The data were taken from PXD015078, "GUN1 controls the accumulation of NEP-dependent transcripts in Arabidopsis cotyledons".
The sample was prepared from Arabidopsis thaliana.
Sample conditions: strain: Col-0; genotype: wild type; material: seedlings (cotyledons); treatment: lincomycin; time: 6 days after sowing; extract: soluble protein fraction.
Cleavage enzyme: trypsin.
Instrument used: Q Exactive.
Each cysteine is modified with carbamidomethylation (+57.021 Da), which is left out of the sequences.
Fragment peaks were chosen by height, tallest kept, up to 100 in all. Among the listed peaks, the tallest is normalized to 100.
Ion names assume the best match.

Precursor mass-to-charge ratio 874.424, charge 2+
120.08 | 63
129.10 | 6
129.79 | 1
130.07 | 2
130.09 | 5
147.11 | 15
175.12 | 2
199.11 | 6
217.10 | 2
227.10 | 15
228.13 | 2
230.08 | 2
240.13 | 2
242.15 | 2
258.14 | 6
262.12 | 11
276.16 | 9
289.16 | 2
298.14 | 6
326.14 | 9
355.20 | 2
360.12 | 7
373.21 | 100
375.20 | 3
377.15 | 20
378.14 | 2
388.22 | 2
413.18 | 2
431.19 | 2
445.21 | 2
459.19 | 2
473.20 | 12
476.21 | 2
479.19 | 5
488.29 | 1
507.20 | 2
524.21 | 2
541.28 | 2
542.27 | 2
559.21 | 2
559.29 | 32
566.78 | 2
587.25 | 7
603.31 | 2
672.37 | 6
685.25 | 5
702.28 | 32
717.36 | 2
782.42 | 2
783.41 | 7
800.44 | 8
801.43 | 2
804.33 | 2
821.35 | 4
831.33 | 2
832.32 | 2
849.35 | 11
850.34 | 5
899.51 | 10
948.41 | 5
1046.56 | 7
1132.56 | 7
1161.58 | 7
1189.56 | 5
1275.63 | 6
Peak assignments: 120.08 is imm F | 129.10 is y1-H2O | 130.09 is y1-NH3 | 147.11 is y1 | 199.11 is PE-CO internal | 227.10 is PE internal | 228.13 is VQ internal | 230.08 is ND internal | 242.15 is QL internal | 258.14 is y2-H2O | 262.12 is FN internal | 276.16 is y2 | 298.14 is a3 | 326.14 is b3 | 355.20 is y3-H2O | 373.21 is y3 | 375.20 is FVQ internal | 377.15 is FND internal | 413.18 is WPE internal | 445.21 is a4 | 473.20 is b4 | 476.21 is DVFN internal | 488.29 is FVQL internal | 541.28 is y4-H2O | 542.27 is y4-NH3 | 559.29 is y4 | 587.25 is b5 | 672.37 is y5 | 685.25 is b6-NH3 | 702.28 is b6 | 782.42 is y6-H2O | 783.41 is y6-NH3 | 800.44 is y6 | 821.35 is a7 | 831.33 is b7-H2O | 832.32 is b7-NH3 | 849.35 is b7 | 899.51 is y7 | 948.41 is b8 | 1046.56 is y8 | 1161.58 is y9 | 1189.56 is b10 | 1275.63 is y10
Best candidate: [Gln->pyro-Glu]-QDVFNDFVQLWPEK (0.99)
Modifications: cyclisation to pyroglutamate on the N-terminus
Elemental formula: C83H114N18O24
Calculated monoisotopic mass: 1746.8253 Da
Intensity explained: 90%
Bonds covered: 11 of 13
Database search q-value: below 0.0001
Order not fixed by the main ion series: Q1-V3